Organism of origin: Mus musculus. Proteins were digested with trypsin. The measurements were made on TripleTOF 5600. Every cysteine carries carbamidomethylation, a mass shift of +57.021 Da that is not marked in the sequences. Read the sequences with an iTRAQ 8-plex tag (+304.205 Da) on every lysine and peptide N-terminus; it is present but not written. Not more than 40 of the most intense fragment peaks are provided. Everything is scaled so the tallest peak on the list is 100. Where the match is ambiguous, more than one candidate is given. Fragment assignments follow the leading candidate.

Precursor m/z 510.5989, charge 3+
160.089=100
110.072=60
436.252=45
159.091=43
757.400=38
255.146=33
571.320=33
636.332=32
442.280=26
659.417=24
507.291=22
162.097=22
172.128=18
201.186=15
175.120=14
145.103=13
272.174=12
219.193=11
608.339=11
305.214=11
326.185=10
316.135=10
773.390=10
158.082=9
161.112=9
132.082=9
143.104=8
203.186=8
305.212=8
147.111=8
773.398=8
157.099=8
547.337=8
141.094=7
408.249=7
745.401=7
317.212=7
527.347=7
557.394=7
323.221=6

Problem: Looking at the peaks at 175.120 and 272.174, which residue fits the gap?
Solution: Spacing 97.054 -> proline (P), residue mass 97.053.

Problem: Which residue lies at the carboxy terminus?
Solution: It is arginine (R).

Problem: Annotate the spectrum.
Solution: 175.120 is y1+ +R, 272.174 is y2+ +P, 442.280 is y4+ +VA, 571.320 is y5+ +E, 757.400 is y6+ +W, 436.252 is b1+ +M, 507.291 is b2+ +A, 636.332 is b3+ +E, 773.390 is b4+ +H, 255.146 is y2-NH3+, 326.185 is y3-NH3+, 608.339 is a3+, 745.401 is a4+, 110.072 is imm(H), 159.091 is imm(W), 305.212 is cleaved tag

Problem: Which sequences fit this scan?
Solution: {"MAEHWEVAPR": 0.99}

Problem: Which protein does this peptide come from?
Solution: YLP motif-containing protein 1 (Ylpm1, Q9R0I7), residues 1223 to 1232.